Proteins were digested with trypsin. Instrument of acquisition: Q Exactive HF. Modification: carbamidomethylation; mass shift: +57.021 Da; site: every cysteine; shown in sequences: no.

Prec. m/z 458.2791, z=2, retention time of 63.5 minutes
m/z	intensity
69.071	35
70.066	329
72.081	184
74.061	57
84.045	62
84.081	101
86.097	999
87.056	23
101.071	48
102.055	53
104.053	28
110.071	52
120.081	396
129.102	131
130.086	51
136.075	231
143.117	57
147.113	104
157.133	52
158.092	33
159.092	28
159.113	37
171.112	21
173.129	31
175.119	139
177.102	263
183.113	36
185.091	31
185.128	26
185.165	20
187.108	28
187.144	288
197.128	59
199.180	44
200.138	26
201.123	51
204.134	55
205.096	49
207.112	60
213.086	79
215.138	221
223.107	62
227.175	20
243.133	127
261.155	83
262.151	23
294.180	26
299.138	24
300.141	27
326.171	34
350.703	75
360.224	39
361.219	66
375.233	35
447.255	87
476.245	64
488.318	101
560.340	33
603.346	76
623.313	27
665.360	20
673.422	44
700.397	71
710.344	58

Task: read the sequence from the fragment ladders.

The 2+ precursor at m/z 458.2791 corresponds to a neutral mass of 914.544 Da.

From a start of water plus a proton (19.018), the y ions read from the C-terminal end:
y1 147.113: +128.095 = K
y2 204.134: +57.021 = G
y3 261.155: +57.021 = G
y4 360.224: +99.069 = V
y5 447.255: +87.031 = S
y6 560.340: +113.085 = L/I
y7 673.422: +113.082 = L/I
From the last y ion to the intact peptide (MH+): 242.13 = a gap that could be E + L/I, or K + N

What the steps support is [242.13]LLSVGGK; they leave the rest open. L = Leu or Ile.

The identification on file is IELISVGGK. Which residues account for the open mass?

- IE: calculated 242.127, observed 242.13
The peptide's calculated mass is 914.544 Da.

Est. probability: 99%
Peak labels: 72.081 is imm(V); 84.045 is imm(E-18); 84.081 is imm(K-17); 86.097 is imm(L/I); 102.055 is imm(E); 129.102 is y1-18; 130.086 is y1-17; 147.113 is y1; 187.108 is y2-17; 204.134 is y2; 215.138 is a2; 243.133 is b2; 261.155 is y3; 360.224 is y4; 447.255 is y5; 560.340 is y6; 673.422 is y7